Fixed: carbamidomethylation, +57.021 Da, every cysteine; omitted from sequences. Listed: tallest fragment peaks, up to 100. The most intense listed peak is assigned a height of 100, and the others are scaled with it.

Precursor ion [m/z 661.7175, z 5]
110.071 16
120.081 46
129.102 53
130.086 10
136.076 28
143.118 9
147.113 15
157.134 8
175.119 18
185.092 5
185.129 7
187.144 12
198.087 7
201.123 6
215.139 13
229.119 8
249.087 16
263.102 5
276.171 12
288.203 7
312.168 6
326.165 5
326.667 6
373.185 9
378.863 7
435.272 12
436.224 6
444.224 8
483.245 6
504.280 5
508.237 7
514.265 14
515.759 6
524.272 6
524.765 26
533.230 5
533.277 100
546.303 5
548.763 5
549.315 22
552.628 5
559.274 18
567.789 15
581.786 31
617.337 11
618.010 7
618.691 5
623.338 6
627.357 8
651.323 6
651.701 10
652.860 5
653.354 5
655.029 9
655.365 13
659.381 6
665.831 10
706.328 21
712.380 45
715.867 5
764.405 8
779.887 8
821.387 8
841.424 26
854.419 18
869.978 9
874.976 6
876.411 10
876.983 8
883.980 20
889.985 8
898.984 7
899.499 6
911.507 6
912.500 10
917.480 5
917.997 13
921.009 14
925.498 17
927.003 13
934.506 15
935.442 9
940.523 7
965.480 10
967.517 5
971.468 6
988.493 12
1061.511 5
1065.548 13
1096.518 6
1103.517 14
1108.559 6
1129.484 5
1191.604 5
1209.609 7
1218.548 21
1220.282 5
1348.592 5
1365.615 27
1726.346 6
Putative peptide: unidentified

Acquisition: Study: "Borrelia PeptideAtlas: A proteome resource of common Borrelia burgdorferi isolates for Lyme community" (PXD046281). The biological material was derived from Borreliella burgdorferi. Experimental condition: run type: fraction series; strain: B31-5A4; extract: total proteome, high pH reversed-phase fractionation; fraction: fraction 7.